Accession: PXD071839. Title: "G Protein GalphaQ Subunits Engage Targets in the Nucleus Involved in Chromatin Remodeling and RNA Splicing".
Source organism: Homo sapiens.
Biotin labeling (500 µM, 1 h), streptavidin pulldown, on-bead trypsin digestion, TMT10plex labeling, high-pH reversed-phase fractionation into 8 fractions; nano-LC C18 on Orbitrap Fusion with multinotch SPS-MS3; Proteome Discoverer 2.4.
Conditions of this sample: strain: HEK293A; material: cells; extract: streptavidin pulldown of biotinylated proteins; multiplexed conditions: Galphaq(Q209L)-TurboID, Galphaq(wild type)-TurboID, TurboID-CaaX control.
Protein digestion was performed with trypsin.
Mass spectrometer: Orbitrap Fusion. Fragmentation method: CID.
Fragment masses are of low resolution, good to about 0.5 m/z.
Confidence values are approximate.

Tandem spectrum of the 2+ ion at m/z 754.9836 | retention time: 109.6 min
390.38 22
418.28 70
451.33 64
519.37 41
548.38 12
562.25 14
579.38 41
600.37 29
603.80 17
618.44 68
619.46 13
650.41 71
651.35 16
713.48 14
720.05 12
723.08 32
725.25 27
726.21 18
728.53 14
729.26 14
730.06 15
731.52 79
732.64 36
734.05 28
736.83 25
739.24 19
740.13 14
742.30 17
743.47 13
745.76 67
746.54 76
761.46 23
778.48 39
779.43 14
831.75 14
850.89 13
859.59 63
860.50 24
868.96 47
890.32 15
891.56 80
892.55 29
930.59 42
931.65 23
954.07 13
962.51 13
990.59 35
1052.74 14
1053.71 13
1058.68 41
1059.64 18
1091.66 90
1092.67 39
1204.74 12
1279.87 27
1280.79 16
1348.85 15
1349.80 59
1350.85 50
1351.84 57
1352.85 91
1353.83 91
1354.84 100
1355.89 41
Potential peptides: {"[+304.2071]-LTVLQAQK[+304.2071]": 0.99}
PTMs: a TMTpro tag on the N-terminus and a TMTpro tag on K8
Backbone bonds with an ion: 7 of 7
From protein: Centrosomal protein of 89 kDa (CEP89, Q96ST8)
Position in protein: 542-549
Taxon: Homo sapiens
Marked peaks: y7 1091.66, y5 891.56, b4 731.52, y3 650.41, b1 418.28, b3 618.44, prec-H2O^2 745.76, y1 451.33, b5 859.59, b6 930.59, b7 1058.68, y2 579.38, b2 519.37, y7+i 1092.67, y4 778.48, b4+i 732.64, y6 990.59, b3-H2O 600.37, y5+i 892.55, b5+i 860.50, b6+i 931.65, y4-NH3 761.46, a1 390.38, b7+i 1059.64, y3+i 651.35, y4+i 779.43, b4-H2O 713.48, b3+i 619.46